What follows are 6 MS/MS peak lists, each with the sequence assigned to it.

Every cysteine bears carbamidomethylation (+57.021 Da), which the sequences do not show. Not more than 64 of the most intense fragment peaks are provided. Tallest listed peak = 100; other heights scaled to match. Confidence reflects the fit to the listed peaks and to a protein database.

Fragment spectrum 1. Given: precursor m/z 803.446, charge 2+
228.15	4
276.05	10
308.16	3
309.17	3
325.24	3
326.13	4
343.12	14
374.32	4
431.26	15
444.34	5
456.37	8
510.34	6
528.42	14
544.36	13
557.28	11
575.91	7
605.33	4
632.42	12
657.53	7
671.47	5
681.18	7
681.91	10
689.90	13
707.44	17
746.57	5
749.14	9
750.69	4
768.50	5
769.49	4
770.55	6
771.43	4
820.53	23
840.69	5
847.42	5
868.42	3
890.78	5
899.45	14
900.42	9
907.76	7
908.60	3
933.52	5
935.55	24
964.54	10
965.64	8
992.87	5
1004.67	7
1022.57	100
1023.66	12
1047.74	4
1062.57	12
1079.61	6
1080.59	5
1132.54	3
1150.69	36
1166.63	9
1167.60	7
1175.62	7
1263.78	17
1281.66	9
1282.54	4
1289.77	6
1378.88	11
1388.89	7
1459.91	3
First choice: NLDLKSDLYIGGVAK (confident)
Chemical formula: C72H120N18O23 | Neutral mass: 1604.877 Da
Labelled peaks:
228.15	4	b2
276.05	10	?
308.16	3	?
309.17	3	?
325.24	3	b3-H2O
326.13	4	b3-NH3
343.12	14	b3
374.32	4	y4
431.26	15	y5
444.34	5	?
456.37	8	b4
510.34	6	?
528.42	14	?
544.36	13	y6
557.28	11	?
575.91	7	y11++
605.33	4	?
632.42	12	y12++
657.53	7	?
671.47	5	b6
681.18	7	?
681.91	10	?
689.90	13	y13++
707.44	17	y7
746.57	5	y14++
749.14	9	?
750.69	4	?
768.50	5	b7-H2O
769.49	4	?
770.55	6	?
771.43	4	?
820.53	23	y8
840.69	5	?
847.42	5	?
868.42	3	?
890.78	5	?
899.45	14	b8
900.42	9	b8 isotope
907.76	7	?
908.60	3	?
933.52	5	?
935.55	24	y9
964.54	10	?
965.64	8	?
992.87	5	?
1004.67	7	y10-H2O
1022.57	100	y10
1023.66	12	y10 isotope
1047.74	4	?
1062.57	12	b9
1079.61	6	?
1080.59	5	?
1132.54	3	?
1150.69	36	y11
1166.63	9	?
1167.60	7	?
1175.62	7	b10
1263.78	17	y12
1281.66	9	?
1282.54	4	?
1289.77	6	b12
1378.88	11	y13
1388.89	7	b13
1459.91	3	b14

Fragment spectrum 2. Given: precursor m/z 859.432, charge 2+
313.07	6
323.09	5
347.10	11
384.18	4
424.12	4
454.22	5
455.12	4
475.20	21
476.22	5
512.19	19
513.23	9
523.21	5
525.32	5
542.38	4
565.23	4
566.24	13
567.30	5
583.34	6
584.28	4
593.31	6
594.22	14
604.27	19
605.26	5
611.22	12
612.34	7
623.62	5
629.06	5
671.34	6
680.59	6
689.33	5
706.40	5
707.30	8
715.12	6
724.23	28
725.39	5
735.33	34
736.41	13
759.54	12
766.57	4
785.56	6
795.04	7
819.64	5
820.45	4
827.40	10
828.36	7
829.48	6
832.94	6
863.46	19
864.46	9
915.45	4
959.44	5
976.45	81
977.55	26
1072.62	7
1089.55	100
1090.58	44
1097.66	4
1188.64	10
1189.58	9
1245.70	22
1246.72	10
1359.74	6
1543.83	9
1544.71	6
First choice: EAASNGVLIQMEKGDR (confident)
Chemical formula: C70H120N22O26S | Neutral mass: 1716.849 Da
Labelled peaks:
313.07	6	?
323.09	5	?
347.10	11	y3
384.18	4	?
424.12	4	?
454.22	5	?
455.12	4	?
475.20	21	y4
476.22	5	y4 isotope
512.19	19	b6-H2O
513.23	9	?
523.21	5	?
525.32	5	?
542.38	4	?
565.23	4	?
566.24	13	?
567.30	5	?
583.34	6	?
584.28	4	?
593.31	6	?
594.22	14	?
604.27	19	y5
605.26	5	y5 isotope
611.22	12	b7-H2O
612.34	7	?
623.62	5	?
629.06	5	?
671.34	6	y12-H2O++
680.59	6	?
689.33	5	?
706.40	5	?
707.30	8	?
715.12	6	?
724.23	28	y13++ or b8-H2O
725.39	5	?
735.33	34	y6
736.41	13	y6 isotope
759.54	12	y14++
766.57	4	?
785.56	6	?
795.04	7	y15++
819.64	5	?
820.45	4	?
827.40	10	a9
828.36	7	?
829.48	6	?
832.94	6	?
863.46	19	y7
864.46	9	y7 isotope
915.45	4	?
959.44	5	y8-NH3
976.45	81	y8
977.55	26	y8 isotope
1072.62	7	y9-NH3
1089.55	100	y9
1090.58	44	y9 isotope
1097.66	4	?
1188.64	10	y10
1189.58	9	y10 isotope
1245.70	22	y11
1246.72	10	y11 isotope
1359.74	6	y12
1543.83	9	b15
1544.71	6	b15 isotope

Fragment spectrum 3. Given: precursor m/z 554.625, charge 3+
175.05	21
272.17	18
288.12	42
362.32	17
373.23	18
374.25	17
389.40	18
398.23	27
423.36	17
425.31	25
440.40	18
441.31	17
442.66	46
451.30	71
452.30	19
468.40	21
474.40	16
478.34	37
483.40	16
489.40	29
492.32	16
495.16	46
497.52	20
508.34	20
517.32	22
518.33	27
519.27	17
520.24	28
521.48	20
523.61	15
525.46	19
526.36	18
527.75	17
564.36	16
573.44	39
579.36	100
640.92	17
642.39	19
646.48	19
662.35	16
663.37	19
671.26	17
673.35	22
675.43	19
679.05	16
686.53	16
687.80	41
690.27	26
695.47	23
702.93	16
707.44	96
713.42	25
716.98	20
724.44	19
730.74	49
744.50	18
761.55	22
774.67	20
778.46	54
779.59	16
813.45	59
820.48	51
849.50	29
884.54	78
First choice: VLAQQDSAAAQQYIR (confident)
Chemical formula: C71H116N22O24 | From protein: TBC1 domain family, member 19 (Tbc1d19, Q8VDV7) | Taxon: Mus musculus | Neutral mass: 1660.853 Da
Labelled peaks:
175.05	21	y1
272.17	18	?
288.12	42	y2
362.32	17	?
373.23	18	?
374.25	17	?
389.40	18	?
398.23	27	?
423.36	17	?
425.31	25	y7++
440.40	18	?
441.31	17	?
442.66	46	b9++
451.30	71	y3
452.30	19	y3 isotope
468.40	21	?
474.40	16	?
478.34	37	b10++
483.40	16	?
489.40	29	?
492.32	16	?
495.16	46	?
497.52	20	?
508.34	20	?
517.32	22	?
518.33	27	?
519.27	17	?
520.24	28	?
521.48	20	?
523.61	15	?
525.46	19	?
526.36	18	?
527.75	17	?
564.36	16	?
573.44	39	?
579.36	100	y4
640.92	17	?
642.39	19	?
646.48	19	?
662.35	16	?
663.37	19	?
671.26	17	?
673.35	22	?
675.43	19	?
679.05	16	b13-H2O++
686.53	16	?
687.80	41	b13++
690.27	26	?
695.47	23	?
702.93	16	?
707.44	96	y5
713.42	25	?
716.98	20	?
724.44	19	b7-H2O
730.74	49	?
744.50	18	b14++
761.55	22	?
774.67	20	?
778.46	54	y6
779.59	16	y6 isotope
813.45	59	b8
820.48	51	?
849.50	29	y7
884.54	78	b9

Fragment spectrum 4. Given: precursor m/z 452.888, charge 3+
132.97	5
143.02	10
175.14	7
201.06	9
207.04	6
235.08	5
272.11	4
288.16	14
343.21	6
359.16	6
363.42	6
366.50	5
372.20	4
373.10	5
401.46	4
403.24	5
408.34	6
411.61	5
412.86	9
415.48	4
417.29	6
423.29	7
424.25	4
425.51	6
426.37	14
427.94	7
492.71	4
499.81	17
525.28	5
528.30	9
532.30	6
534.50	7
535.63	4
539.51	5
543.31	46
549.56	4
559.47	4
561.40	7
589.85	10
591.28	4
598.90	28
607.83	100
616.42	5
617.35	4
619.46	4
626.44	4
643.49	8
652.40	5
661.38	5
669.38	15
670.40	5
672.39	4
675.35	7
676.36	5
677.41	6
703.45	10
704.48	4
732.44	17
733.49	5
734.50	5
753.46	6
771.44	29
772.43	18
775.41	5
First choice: AAESSGEVSIHNR (confident)
Chemical formula: C54H89N19O22 | From protein: IQ motif and SEC7 domain-containing protein 3 (Iqsec3, Q3TES0) | Taxon: Mus musculus | Neutral mass: 1355.642 Da
Labelled peaks:
132.97	5	?
143.02	10	b2
175.14	7	y1
201.06	9	?
207.04	6	?
235.08	5	?
272.11	4	?
288.16	14	?
343.21	6	?
359.16	6	b4
363.42	6	?
366.50	5	?
372.20	4	?
373.10	5	?
401.46	4	?
403.24	5	?
408.34	6	?
411.61	5	?
412.86	9	?
415.48	4	?
417.29	6	?
423.29	7	?
424.25	4	?
425.51	6	?
426.37	14	y3
427.94	7	?
492.71	4	?
499.81	17	y9++
525.28	5	?
528.30	9	?
532.30	6	?
534.50	7	?
535.63	4	?
539.51	5	?
543.31	46	y10++
549.56	4	?
559.47	4	?
561.40	7	?
589.85	10	?
591.28	4	?
598.90	28	y11-H2O++
607.83	100	y11++
616.42	5	?
617.35	4	?
619.46	4	?
626.44	4	y5
643.49	8	y12++
652.40	5	?
661.38	5	?
669.38	15	?
670.40	5	?
672.39	4	?
675.35	7	?
676.36	5	?
677.41	6	?
703.45	10	?
704.48	4	?
732.44	17	?
733.49	5	?
734.50	5	?
753.46	6	?
771.44	29	?
772.43	18	?
775.41	5	?

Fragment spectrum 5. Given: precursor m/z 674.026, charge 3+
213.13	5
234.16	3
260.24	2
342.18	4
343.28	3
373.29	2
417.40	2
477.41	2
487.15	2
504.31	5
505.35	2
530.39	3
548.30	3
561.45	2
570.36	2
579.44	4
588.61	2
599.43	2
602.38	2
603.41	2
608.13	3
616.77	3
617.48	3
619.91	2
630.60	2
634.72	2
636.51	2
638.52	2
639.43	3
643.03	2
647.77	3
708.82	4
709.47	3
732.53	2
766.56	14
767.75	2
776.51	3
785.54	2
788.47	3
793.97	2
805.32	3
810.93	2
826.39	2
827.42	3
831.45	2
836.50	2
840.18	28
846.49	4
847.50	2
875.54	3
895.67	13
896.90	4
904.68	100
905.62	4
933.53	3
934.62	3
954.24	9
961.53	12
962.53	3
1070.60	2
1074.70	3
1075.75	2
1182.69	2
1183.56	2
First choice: IVEFDLAQQTVIDAKDSK (confident)
Chemical formula: C89H146N22O31 | Neutral mass: 2019.056 Da
Labelled peaks:
213.13	5	b2
234.16	3	y2
260.24	2	?
342.18	4	b3
343.28	3	?
373.29	2	?
417.40	2	?
477.41	2	?
487.15	2	?
504.31	5	?
505.35	2	?
530.39	3	y5-H2O
548.30	3	y5
561.45	2	?
570.36	2	?
579.44	4	?
588.61	2	?
599.43	2	?
602.38	2	?
603.41	2	?
608.13	3	?
616.77	3	y11++
617.48	3	?
619.91	2	?
630.60	2	?
634.72	2	?
636.51	2	?
638.52	2	?
639.43	3	?
643.03	2	?
647.77	3	?
708.82	4	y13++
709.47	3	?
732.53	2	?
766.56	14	y14++
767.75	2	?
776.51	3	y7
785.54	2	?
788.47	3	b7
793.97	2	?
805.32	3	?
810.93	2	?
826.39	2	?
827.42	3	?
831.45	2	?
836.50	2	b15++
840.18	28	y15++
846.49	4	?
847.50	2	?
875.54	3	y8
895.67	13	y16-H2O++
896.90	4	?
904.68	100	y16++
905.62	4	?
933.53	3	?
934.62	3	?
954.24	9	y17++
961.53	12	?
962.53	3	?
1070.60	2	?
1074.70	3	?
1075.75	2	?
1182.69	2	?
1183.56	2	?

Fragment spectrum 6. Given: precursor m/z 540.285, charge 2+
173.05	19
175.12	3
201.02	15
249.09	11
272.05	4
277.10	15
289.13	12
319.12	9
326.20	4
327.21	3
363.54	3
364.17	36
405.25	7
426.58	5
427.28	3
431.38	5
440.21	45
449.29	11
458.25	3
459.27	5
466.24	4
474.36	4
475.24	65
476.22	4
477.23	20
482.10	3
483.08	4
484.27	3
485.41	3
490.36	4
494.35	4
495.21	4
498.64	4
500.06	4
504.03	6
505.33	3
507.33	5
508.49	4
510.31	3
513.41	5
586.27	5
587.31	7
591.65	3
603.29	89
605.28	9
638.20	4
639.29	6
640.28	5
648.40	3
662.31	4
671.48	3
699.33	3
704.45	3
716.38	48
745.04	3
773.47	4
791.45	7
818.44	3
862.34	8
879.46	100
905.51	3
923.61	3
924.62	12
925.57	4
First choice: SIYLQWNR (confident)
Chemical formula: C50H74N14O13 | Neutral mass: 1078.555 Da
Labelled peaks:
173.05	19	a2
175.12	3	y1
201.02	15	b2
249.09	11	?
272.05	4	?
277.10	15	?
289.13	12	y2
319.12	9	?
326.20	4	?
327.21	3	?
363.54	3	?
364.17	36	b3
405.25	7	?
426.58	5	?
427.28	3	?
431.38	5	?
440.21	45	y6++
449.29	11	a4
458.25	3	y3-NH3
459.27	5	b4-H2O
466.24	4	?
474.36	4	?
475.24	65	y3
476.22	4	y3 isotope
477.23	20	b4
482.10	3	?
483.08	4	?
484.27	3	?
485.41	3	?
490.36	4	?
494.35	4	?
495.21	4	?
498.64	4	?
500.06	4	?
504.03	6	?
505.33	3	?
507.33	5	?
508.49	4	?
510.31	3	?
513.41	5	?
586.27	5	y4-NH3
587.31	7	b5-H2O
591.65	3	?
603.29	89	y4
605.28	9	b5
638.20	4	?
639.29	6	?
640.28	5	?
648.40	3	?
662.31	4	?
671.48	3	?
699.33	3	y5-NH3
704.45	3	?
716.38	48	y5
745.04	3	?
773.47	4	b6-H2O
791.45	7	b6
818.44	3	?
862.34	8	?
879.46	100	y6
905.51	3	b7
923.61	3	?
924.62	12	?
925.57	4	?

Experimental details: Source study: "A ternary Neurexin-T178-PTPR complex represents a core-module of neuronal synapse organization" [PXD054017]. The study covers Mus musculus and Rattus norvegicus. Conditions of this sample: material: brain membrane fraction; treatment: affinity purification with anti-NRX1-3; method: Orbitrap Elite, CID top10. The proteins were cleaved with trypsin. Expect fragment mass errors of up to 0.5 m/z.